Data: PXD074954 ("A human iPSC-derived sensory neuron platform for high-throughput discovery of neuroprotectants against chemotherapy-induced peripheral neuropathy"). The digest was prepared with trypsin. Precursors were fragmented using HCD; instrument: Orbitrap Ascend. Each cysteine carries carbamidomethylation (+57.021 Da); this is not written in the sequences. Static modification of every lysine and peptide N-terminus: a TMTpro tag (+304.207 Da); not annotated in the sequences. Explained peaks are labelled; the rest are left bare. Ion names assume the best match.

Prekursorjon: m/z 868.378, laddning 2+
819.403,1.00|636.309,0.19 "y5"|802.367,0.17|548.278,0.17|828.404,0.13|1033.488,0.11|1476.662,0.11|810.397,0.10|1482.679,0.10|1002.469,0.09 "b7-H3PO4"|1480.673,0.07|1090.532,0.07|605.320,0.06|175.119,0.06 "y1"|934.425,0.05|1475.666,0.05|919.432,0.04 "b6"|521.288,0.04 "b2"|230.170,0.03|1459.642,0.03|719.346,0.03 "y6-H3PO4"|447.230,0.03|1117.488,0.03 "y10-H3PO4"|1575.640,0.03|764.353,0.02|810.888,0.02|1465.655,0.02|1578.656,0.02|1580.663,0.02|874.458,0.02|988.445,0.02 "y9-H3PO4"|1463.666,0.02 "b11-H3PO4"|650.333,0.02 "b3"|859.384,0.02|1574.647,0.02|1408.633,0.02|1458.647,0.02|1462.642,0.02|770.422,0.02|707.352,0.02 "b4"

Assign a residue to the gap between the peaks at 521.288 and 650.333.
The gap comes to 129.045. The residue that fits is glutamate (E), residue mass 129.043.

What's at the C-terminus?
Arginine, symbol R.

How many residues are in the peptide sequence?
Residues: 12.

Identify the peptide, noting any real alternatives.
TDEGPDT[Phospho]PSYNR 0.99

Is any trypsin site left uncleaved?
None present.

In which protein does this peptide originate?
Centrosomal protein of 170 kDa (CEP170, Q5SW79), residues 914 to 925.